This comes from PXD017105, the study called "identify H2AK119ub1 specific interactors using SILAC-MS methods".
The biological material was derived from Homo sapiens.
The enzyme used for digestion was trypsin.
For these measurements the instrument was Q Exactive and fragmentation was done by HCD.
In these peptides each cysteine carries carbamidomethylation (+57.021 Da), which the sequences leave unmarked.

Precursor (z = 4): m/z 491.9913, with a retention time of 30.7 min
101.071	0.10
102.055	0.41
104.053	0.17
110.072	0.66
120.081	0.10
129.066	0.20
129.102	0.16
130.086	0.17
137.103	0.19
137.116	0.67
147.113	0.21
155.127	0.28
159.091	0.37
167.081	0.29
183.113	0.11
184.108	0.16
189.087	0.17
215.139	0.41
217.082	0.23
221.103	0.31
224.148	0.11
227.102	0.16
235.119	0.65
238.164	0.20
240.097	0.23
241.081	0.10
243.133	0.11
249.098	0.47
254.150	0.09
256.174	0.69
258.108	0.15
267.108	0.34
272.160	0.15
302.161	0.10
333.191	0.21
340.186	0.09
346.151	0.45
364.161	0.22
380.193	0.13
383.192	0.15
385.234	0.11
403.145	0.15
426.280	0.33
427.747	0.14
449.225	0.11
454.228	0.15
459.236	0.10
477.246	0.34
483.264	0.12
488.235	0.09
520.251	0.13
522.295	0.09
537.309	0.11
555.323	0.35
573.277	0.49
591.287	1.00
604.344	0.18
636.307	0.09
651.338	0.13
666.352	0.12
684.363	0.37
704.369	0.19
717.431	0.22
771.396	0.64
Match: unidentified